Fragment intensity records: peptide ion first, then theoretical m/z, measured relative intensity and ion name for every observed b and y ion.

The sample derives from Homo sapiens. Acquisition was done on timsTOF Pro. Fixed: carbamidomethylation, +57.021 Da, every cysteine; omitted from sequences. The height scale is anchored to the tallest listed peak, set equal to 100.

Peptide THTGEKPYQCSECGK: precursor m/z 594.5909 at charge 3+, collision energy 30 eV
239.114  66.2 "b2"
364.165  97.7 "y3"
564.726  100.0 "y9 2+"
580.240  50.8 "y5"
721.806  93.8 "y12 2+"
740.270  52.3 "y6"
772.329  93.1 "y13 2+"
868.329  59.2 "y7"
1031.392  67.7 "y8"
1128.445  37.7 "y9"

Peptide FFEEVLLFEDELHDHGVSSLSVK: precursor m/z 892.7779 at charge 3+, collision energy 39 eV
295.144  46.7 "b2"
424.187  51.1 "b3"
553.229  83.0 "b4"
639.844  74.1 "y12 2+"
652.298  64.5 "b5"
761.878  88.9 "y14 2+"
765.382  21.5 "b6"
776.451  27.4 "y8"
826.400  42.2 "y15 2+"
899.934  88.1 "y16 2+"
913.510  75.5 "y9"
956.476  100.0 "y17 2+"
1013.018  42.2 "y18 2+"
1062.552  83.0 "y19 2+"
1127.073  100.0 "y20 2+"
1172.560  84.4 "b20 2+"
1191.595  40.7 "y21 2+"

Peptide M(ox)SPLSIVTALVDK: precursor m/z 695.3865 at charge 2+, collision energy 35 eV
235.075  100.0 "b2"
332.127  63.7 "b3"
445.212  36.7 "b4"
532.244  52.2 "b5"
545.329  36.3 "y5"
646.377  38.0 "y6"
745.445  73.5 "y7"
858.529  31.8 "y8"
916.481  30.6 "b9"
945.562  27.8 "y9"
1029.565  4.1 "b10"
1058.646  32.3 "y10"
1155.698  4.5 "y11"

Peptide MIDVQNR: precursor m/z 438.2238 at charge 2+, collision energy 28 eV
289.162  57.2 "y2"
417.220  58.5 "y3"
516.289  83.5 "y4"
631.316  100.0 "y5"
701.329  42.8 "b6"
744.400  48.0 "y6"

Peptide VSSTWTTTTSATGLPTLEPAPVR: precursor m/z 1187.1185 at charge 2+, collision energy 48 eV
371.240  51.6 "y3"
539.330  47.6 "y5"
662.314  73.4 "b6"
668.373  100.0 "y6"
979.557  25.8 "y9"
1321.747  74.2 "y13"
1509.827  87.1 "y15"

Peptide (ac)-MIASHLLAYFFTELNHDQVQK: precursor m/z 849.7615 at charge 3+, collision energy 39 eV
358.180  49.7 "b3"
491.259  44.0 "y8 2+"
606.304  39.3 "y10 2+"
695.354  18.3 "b6"
868.427  11.5 "y7"
879.476  100.0 "b8"
926.965  36.1 "y15 2+"
981.511  26.7 "y8"
1042.539  24.6 "b9"
1052.036  43.5 "y17 2+"
1131.071  68.1 "y19 2+"
1189.607  4.7 "b10"
1211.601  28.8 "y10"
1336.676  12.6 "b11"

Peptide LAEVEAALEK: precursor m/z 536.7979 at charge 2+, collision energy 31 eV
276.155  91.0 "y2"
314.171  16.9 "b3"
389.239  34.2 "y3"
460.277  53.9 "y4"
531.314  100.0 "y5"
613.319  44.8 "b6"
660.356  61.3 "y6"
684.356  42.0 "b7"
759.425  43.6 "y7"
888.467  56.8 "y8"
959.504  53.5 "y9"

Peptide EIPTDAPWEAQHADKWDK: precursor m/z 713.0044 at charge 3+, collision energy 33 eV
448.219  56.3 "y3"
576.314  42.7 "y4"
755.857  88.2 "y12 2+"
762.378  43.6 "y6"
791.376  100.0 "y13 2+"
899.413  60.0 "y15 2+"
899.437  75.4 "y7"
947.940  78.2 "y16 2+"
1413.655  58.2 "y11"

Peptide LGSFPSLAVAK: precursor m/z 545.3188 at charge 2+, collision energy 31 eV
218.150  85.4 "y2"
317.218  86.5 "y3"
388.255  97.9 "y4"
588.372  19.8 "y6"
685.424  82.3 "y7"
773.419  58.3 "b8"
832.493  76.0 "y8"
919.525  49.0 "y9"
943.525  100.0 "b10"
976.546  57.3 "y10"

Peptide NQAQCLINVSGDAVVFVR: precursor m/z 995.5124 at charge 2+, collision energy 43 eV
243.109  83.5 "b2"
274.187  42.4 "y2"
314.146  54.1 "b3"
421.256  20.0 "y3"
520.324  50.6 "y4"
602.235  45.3 "b5"
690.430  64.1 "y6"
715.319  39.4 "b6"
805.457  44.1 "y7"
828.403  50.0 "b7"
862.478  21.8 "y8"
942.446  47.7 "b8"
949.510  92.3 "y9"
1041.515  100.0 "b9"
1048.579  85.9 "y10"
1128.547  87.6 "b10"
1162.621  50.6 "y11"
1275.706  17.1 "y12"

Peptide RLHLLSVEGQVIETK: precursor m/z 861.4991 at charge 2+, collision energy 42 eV
490.287  100.0 "y4"
520.335  58.2 "b4"
589.356  60.9 "y5"
633.419  52.7 "b5"
720.452  71.8 "b6"
774.436  74.6 "y7"
819.520  55.5 "b7"
948.562  61.8 "b8"
1005.584  36.4 "b9"
1133.643  47.3 "b10"
1474.838  56.3 "b13"

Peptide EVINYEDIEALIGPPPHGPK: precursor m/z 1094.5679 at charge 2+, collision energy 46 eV
619.309  58.8 "b5"
632.352  56.9 "y6"
729.404  37.3 "y7"
786.426  95.4 "y8"
863.378  57.5 "b7"
899.510  100.0 "y9"
1012.594  39.9 "y10"
1083.631  95.4 "y11"
1105.505  61.4 "b9"
1212.674  60.8 "y12"
1289.626  38.6 "b11"

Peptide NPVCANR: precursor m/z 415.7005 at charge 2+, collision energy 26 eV
289.162  46.7 "y2"
360.199  63.5 "y3"
520.230  100.0 "y4"
619.298  67.1 "y5"
716.351  56.9 "y6"

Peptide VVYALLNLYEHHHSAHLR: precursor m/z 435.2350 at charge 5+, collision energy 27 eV
199.144  65.0 "b2"
288.203  57.3 "y2"
362.207  49.7 "b3"
425.262  63.6 "y3"
429.228  79.0 "y7 2+"
433.245  76.9 "b4"
497.758  100.0 "y8 2+"
562.279  56.0 "y9 2+"
583.331  86.0 "y5"
643.810  76.2 "y10 2+"
700.353  72.0 "y11 2+"
720.390  28.7 "y6"
857.449  58.1 "y7"